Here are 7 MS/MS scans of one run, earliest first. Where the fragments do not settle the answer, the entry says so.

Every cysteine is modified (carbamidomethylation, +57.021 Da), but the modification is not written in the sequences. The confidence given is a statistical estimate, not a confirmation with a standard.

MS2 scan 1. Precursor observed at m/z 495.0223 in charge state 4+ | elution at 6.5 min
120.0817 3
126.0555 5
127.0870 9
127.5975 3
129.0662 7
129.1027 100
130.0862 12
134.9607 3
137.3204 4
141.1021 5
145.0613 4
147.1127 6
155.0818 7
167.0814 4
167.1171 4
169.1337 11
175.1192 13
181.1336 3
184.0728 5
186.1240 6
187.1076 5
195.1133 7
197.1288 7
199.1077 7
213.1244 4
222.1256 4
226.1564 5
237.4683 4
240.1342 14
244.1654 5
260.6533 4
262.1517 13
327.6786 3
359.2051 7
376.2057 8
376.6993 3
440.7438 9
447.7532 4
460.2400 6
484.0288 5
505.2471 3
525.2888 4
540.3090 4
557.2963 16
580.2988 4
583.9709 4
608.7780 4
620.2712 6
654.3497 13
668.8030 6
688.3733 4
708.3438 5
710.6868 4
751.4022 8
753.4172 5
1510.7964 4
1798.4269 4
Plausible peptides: {"KEVDSKPVSQKPPPPSEK": "probable, 90%"}
Error: +1.1 ppm | Observed mass: 1976.060 Da
Assignments: 129.1027 -> y1-H2O+; 130.0862 -> y1-NH3+; 147.1127 -> y1+; 240.1342 -> b2-H2O+; 327.6786 -> y6++; 376.2057 -> y7++; 460.2400 -> y4+; 557.2963 -> y5+; 654.3497 -> y6+; 751.4022 -> y7+; 753.4172 -> y14++

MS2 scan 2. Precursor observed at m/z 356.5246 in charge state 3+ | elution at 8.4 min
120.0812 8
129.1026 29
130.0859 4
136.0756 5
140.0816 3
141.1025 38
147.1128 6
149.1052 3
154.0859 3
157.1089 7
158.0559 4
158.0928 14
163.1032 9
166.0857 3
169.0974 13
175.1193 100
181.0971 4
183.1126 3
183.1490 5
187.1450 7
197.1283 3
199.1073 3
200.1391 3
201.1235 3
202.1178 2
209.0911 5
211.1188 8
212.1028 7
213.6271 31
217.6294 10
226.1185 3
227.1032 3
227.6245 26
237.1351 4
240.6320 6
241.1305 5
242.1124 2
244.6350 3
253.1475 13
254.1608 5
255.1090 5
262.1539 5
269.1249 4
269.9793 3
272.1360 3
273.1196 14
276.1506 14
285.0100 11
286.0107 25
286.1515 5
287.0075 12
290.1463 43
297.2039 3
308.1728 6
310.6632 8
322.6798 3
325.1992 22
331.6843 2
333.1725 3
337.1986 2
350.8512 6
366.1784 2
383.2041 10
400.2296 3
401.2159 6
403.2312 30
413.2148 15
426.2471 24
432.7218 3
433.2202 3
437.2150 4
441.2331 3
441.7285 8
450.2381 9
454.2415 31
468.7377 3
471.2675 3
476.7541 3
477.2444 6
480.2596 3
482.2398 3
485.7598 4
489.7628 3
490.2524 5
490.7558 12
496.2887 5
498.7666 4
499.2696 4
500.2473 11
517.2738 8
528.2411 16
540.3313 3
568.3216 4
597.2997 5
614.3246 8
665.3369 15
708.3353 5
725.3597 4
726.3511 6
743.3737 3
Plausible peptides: {"RAEPPGGEVR": "unlikely, 35%", "RAEPGPGEVR": "unlikely, 20%", "RAPEGPGEVR": "unlikely, 10%", "anything else": "unlikely, 35%"}
Observed mass: 1066.552 Da
Assignments for the first candidate: 157.1089 -> y1-H2O+; 158.0928 -> y1-NH3+; 175.1193 -> y1+; 202.1178 -> y3++; 211.1188 -> b2-NH3+; 212.1028 -> int PGG; 227.6245 -> b4++; 276.1506 -> b5++; 333.1725 -> b7++; 350.8512 -> p-NH3+++; 403.2312 -> y3+; 426.2471 -> a4+; 437.2150 -> b4-NH3+; 454.2415 -> b4+; 500.2473 -> y5-NH3+; 517.2738 -> y5+; 597.2997 -> y6-NH3+; 614.3246 -> y6+; 665.3369 -> b7+

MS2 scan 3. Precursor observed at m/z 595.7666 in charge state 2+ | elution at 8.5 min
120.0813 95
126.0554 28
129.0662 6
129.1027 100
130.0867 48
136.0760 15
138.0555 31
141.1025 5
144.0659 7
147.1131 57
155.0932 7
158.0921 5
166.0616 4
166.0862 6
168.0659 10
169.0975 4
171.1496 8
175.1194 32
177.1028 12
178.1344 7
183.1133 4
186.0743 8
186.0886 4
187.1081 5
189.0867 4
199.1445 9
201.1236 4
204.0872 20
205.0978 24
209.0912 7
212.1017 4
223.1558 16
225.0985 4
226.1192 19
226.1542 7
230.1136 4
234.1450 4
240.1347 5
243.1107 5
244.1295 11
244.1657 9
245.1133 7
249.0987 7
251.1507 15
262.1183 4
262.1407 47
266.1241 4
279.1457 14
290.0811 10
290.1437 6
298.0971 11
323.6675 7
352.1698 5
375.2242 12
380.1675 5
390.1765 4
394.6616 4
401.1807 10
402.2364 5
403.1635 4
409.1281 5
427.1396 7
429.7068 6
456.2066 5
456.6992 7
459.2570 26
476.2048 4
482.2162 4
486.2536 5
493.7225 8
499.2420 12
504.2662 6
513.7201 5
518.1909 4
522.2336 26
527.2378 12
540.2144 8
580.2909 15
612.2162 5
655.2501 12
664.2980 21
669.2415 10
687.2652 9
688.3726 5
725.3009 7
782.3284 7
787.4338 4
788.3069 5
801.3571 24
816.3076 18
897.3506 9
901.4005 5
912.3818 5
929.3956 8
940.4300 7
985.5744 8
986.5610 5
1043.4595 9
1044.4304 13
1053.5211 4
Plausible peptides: {"FGGQHCEIDK": "confident, 99%"}
Error: +0.0 ppm | Observed mass: 1189.519 Da
Assignments: 120.0813 -> imm. F; 129.1027 -> y1-H2O+; 130.0867 -> y1-NH3+; 147.1131 -> y1+; 158.0921 -> int GQ-CO; 177.1028 -> a2+; 186.0886 -> int GQ; 205.0978 -> b2+; 243.1107 -> int GGQ; 244.1295 -> y2-H2O+; 245.1133 -> y2-NH3+; 262.1183 -> b3+; 262.1407 -> y2+; 266.1241 -> int QH; 290.0811 -> int CE; 298.0971 -> int HC; 375.2242 -> y3+; 380.1675 -> int GGQH; 390.1765 -> b4+; 401.1807 -> y6++; 403.1635 -> int CEI; 409.1281 -> int HCE-H2O; 427.1396 -> int HCE; 456.2066 -> y7-H2O++; 456.6992 -> y7-NH3++; 486.2536 -> y4-H2O+; 493.7225 -> y8++; 499.2420 -> a5+; 504.2662 -> y4+; 513.7201 -> y9-NH3++; 518.1909 -> int CEID; 522.2336 -> y9++; 527.2378 -> b5+; 664.2980 -> y5+; 687.2652 -> b6+; 801.3571 -> y6+; 816.3076 -> b7+; 901.4005 -> a8+; 929.3956 -> b8+; 1043.4595 -> y9+; 1044.4304 -> b9+

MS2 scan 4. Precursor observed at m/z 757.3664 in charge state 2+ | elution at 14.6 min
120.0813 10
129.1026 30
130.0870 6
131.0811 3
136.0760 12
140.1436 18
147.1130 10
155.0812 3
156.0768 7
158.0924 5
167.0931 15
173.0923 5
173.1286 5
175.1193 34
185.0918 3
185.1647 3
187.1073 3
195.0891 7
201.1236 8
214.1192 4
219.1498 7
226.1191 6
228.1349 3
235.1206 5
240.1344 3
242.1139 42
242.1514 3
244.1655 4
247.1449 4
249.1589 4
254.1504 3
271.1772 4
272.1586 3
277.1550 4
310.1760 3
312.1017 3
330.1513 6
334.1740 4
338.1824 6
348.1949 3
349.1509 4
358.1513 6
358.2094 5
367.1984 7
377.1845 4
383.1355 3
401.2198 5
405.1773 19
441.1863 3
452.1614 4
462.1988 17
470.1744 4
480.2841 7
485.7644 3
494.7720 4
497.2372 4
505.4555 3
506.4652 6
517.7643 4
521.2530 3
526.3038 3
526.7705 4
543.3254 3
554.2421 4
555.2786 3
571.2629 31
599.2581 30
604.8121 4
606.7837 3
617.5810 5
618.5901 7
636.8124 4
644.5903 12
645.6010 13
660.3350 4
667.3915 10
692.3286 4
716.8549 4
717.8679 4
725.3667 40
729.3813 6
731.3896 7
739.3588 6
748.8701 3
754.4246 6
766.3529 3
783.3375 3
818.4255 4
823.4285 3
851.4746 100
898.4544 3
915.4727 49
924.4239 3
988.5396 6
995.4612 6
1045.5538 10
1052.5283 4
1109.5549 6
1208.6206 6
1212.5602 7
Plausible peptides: {"[Acetyl]-AQYGHPSPLGM[Oxidation]AAR": "confident, 99%"}
Error: +2.6 ppm | Observed mass: 1512.718 Da
Assignments: 136.0760 -> imm. Y; 158.0924 -> y1-NH3+; 175.1193 -> y1+; 214.1192 -> a2+; 242.1139 -> b2+; 349.1509 -> int QYG; 358.1513 -> int YGH; 377.1845 -> a3+; 405.1773 -> b3+; 462.1988 -> b4+; 494.7720 -> y10-CH4SO++; 517.7643 -> y10-H2O++; 521.2530 -> y5+; 526.7705 -> y10++; 555.2786 -> y11++; 571.2629 -> a5+; 599.2581 -> b5+; 604.8121 -> y12-CH4SO++; 636.8124 -> y12++; 667.3915 -> y7-CH4SO+; 692.3286 -> y13-NH3++; 725.3667 -> p-CH4SO++; 731.3896 -> y7+; 754.4246 -> y8-CH4SO+; 783.3375 -> b7+; 818.4255 -> y8+; 851.4746 -> y9-CH4SO+; 898.4544 -> y9-NH3+; 915.4727 -> y9+; 988.5396 -> y10-CH4SO+; 1045.5538 -> y11-CH4SO+; 1052.5283 -> y10+; 1109.5549 -> y11+; 1208.6206 -> y12-CH4SO+

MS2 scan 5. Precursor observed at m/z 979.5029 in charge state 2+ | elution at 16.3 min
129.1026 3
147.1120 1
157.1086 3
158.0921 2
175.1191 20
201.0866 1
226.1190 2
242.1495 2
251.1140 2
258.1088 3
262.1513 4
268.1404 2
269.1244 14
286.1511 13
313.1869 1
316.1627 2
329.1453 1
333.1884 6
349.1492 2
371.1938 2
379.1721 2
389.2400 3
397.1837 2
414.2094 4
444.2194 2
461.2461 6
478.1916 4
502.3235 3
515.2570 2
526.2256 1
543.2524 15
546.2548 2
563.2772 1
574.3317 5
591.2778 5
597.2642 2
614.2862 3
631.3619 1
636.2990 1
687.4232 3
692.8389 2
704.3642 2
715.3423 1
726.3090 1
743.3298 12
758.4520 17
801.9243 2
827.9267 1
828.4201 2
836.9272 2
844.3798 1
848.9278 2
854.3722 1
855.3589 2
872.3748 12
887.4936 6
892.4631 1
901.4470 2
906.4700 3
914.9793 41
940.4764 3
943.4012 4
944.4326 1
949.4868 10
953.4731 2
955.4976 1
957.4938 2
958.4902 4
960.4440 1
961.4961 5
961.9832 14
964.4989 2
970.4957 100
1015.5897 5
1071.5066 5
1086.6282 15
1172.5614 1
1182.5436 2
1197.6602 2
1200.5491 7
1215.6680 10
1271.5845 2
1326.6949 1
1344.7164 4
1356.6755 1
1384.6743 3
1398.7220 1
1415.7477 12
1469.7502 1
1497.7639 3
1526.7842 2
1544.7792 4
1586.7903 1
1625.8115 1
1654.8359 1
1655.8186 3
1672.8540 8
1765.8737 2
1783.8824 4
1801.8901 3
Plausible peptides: {"ERQEAEEAKEALLQASR": "confident, 99%"}
Error: +2.4 ppm | Observed mass: 1956.991 Da
Assignments: 157.1086 -> y1-H2O+; 158.0921 -> y1-NH3+; 175.1191 -> y1+; 201.0866 -> int EA; 242.1495 -> int LQ; 258.1088 -> int QE; 262.1513 -> y2+; 268.1404 -> b2-H2O+; 269.1244 -> b2-NH3+; 286.1511 -> b2+; 313.1869 -> int LQA; 316.1627 -> y3-NH3+; 329.1453 -> int QEA; 333.1884 -> y3+; 397.1837 -> b3-NH3+; 414.2094 -> b3+; 444.2194 -> y4-NH3+; 461.2461 -> y4+; 515.2570 -> a4+; 526.2256 -> b4-NH3+; 543.2524 -> b4+; 574.3317 -> y5+; 597.2642 -> b5-NH3+; 614.2862 -> b5+; 636.2990 -> b11++; 692.8389 -> b12++; 715.3423 -> a6+; 726.3090 -> b6-NH3+; 743.3298 -> b6+; 758.4520 -> y7+; 827.9267 -> y15-H2O++; 828.4201 -> y15-NH3++; 836.9272 -> y15++; 844.3798 -> a7+; 848.9278 -> b15++; 854.3722 -> b7-H2O+; 872.3748 -> b7+; 887.4936 -> y8+; 906.4700 -> y16-NH3++; 914.9793 -> y16++; 970.4957 -> p-H2O++; 1015.5897 -> y9+; 1071.5066 -> b9+; 1086.6282 -> y10+; 1172.5614 -> a10+; 1182.5436 -> b10-H2O+; 1197.6602 -> y11-H2O+; 1200.5491 -> b10+; 1215.6680 -> y11+; 1271.5845 -> b11+; 1326.6949 -> y12-H2O+; 1344.7164 -> y12+; 1356.6755 -> a12+; 1384.6743 -> b12+; 1398.7220 -> y13-NH3+; 1415.7477 -> y13+; 1469.7502 -> a13+; 1497.7639 -> b13+; 1526.7842 -> y14-H2O+; 1544.7792 -> y14+; 1625.8115 -> b14+; 1654.8359 -> y15-H2O+; 1655.8186 -> y15-NH3+; 1672.8540 -> y15+; 1765.8737 -> b16-H2O+; 1783.8824 -> b16+

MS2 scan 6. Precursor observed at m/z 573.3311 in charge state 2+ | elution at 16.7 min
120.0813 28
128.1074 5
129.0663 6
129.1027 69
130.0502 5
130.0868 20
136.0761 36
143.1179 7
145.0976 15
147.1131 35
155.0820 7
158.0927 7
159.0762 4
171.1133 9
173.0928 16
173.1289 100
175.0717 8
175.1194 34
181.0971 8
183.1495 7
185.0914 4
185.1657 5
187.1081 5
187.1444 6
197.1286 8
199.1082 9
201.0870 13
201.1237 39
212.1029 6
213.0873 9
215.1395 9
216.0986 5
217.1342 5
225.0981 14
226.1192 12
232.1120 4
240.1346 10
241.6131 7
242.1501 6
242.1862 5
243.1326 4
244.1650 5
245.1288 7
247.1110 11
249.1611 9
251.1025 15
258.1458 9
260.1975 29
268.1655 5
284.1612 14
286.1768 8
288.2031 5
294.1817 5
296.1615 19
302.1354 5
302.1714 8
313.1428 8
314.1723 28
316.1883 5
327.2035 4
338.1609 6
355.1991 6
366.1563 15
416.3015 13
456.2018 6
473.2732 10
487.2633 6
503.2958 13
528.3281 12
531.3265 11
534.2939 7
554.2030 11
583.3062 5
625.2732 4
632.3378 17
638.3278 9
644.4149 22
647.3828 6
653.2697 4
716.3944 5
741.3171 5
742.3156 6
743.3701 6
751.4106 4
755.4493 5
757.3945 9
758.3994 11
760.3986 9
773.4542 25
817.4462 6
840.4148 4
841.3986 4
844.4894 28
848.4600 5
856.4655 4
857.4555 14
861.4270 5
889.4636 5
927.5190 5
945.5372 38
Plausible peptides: {"SLTAEIDRLK": "confident, 99%"}
Error: +2.1 ppm | Observed mass: 1144.648 Da
Assignments: 129.1027 -> y1-H2O+; 130.0868 -> y1-NH3+; 147.1131 -> y1+; 173.1289 -> a2+; 201.1237 -> b2+; 242.1862 -> y2-H2O+; 260.1975 -> y2+; 268.1655 -> int LTA-H2O; 284.1612 -> b3-H2O+; 286.1768 -> int LTA; 296.1615 -> int AEI-H2O; 302.1354 -> int TAE; 302.1714 -> b3+; 314.1723 -> int AEI; 355.1991 -> b4-H2O+; 416.3015 -> y3+; 473.2732 -> y8++; 531.3265 -> y4+; 644.4149 -> y5+; 755.4493 -> y6-H2O+; 773.4542 -> y6+; 844.4894 -> y7+; 945.5372 -> y8+
Looks chimeric with: LYKELPDPQESIQR/3 at m/z 572.64, with 175.1194 -> y1+; 503.2958 -> y4+; 534.2939 -> b4+; 632.3378 -> y5+; 647.3828 -> b5+; 760.3986 -> y6+; 857.4555 -> y7+

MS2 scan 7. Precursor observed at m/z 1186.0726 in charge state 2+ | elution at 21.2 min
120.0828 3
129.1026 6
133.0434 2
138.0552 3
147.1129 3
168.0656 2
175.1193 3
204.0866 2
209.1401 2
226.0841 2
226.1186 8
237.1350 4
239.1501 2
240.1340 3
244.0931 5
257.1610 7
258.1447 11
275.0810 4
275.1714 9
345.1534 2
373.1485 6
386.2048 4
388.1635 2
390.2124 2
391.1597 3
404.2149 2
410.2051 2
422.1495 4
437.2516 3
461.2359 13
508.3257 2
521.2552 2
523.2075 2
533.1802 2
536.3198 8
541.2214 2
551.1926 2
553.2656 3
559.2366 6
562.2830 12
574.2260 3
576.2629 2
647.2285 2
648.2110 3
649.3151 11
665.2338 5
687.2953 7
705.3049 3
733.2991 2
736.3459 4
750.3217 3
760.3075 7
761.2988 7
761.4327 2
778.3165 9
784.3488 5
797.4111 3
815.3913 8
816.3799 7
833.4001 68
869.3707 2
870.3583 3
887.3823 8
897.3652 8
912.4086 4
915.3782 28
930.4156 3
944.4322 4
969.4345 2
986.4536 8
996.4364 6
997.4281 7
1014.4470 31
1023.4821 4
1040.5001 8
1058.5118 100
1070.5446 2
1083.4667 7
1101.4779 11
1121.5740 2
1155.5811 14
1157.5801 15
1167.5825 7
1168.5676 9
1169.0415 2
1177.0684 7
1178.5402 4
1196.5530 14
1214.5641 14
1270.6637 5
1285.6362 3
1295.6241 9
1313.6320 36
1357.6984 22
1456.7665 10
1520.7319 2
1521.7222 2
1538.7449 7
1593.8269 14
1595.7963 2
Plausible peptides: {"ENFCNIHVSLVPQPSSTGEQK": "confident, 99%"}
Error: +1.4 ppm | Observed mass: 2370.131 Da
Assignments: 120.0828 -> imm. F; 129.1026 -> y1-H2O+; 133.0434 -> imm. C(cam); 147.1129 -> y1+; 209.1401 -> int HV-CO; 226.0841 -> b2-H2O+; 226.1186 -> int PQ; 237.1350 -> int HV; 244.0931 -> b2+; 257.1610 -> y2-H2O+; 258.1447 -> y2-NH3+; 275.0810 -> int CN; 275.1714 -> y2+; 373.1485 -> b3-H2O+; 386.2048 -> y3-H2O+; 388.1635 -> int CNI; 391.1597 -> b3+; 404.2149 -> y3+; 410.2051 -> int PQPS; 422.1495 -> int NFC; 437.2516 -> int IHVS; 461.2359 -> y4+; 533.1802 -> b4-H2O+; 551.1926 -> b4+; 559.2366 -> int PSSTGE; 562.2830 -> y5+; 647.2285 -> b5-H2O+; 648.2110 -> b5-NH3+; 649.3151 -> y6+; 665.2338 -> b5+; 736.3459 -> y7+; 750.3217 -> a6+; 760.3075 -> b6-H2O+; 761.2988 -> b6-NH3+; 778.3165 -> b6+; 797.4111 -> y15++; 815.3913 -> y8-H2O+; 816.3799 -> y8-NH3+; 833.4001 -> y8+; 887.3823 -> a7+; 897.3652 -> b7-H2O+; 915.3782 -> b7+; 944.4322 -> y9-NH3+; 986.4536 -> a8+; 996.4364 -> b8-H2O+; 997.4281 -> b8-NH3+; 1014.4470 -> b8+; 1040.5001 -> y10-H2O+; 1058.5118 -> y10+; 1083.4667 -> b9-H2O+; 1101.4779 -> b9+; 1157.5801 -> y11+; 1177.0684 -> p-H2O++; 1196.5530 -> b10-H2O+; 1214.5641 -> b10+; 1270.6637 -> y12+; 1285.6362 -> a11+; 1295.6241 -> b11-H2O+; 1313.6320 -> b11+; 1357.6984 -> y13+; 1456.7665 -> y14+; 1520.7319 -> b13-H2O+; 1521.7222 -> b13-NH3+; 1538.7449 -> b13+; 1593.8269 -> y15+

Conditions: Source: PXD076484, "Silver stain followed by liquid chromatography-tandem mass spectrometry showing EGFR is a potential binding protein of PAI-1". Biological source: Homo sapiens. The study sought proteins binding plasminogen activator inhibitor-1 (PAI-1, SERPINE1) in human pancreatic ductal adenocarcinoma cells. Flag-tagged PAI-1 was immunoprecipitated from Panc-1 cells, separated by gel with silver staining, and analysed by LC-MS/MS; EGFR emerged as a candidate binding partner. Conditions of this sample: strain: Panc-1; material: pancreatic ductal adenocarcinoma cells; treatment: pull-down with bait Flag-PAI-1; extract: anti-Flag immunoprecipitate. The peptides result from digestion with trypsin. Fragmentation was carried out by HCD, with Q Exactive Plus as the instrument.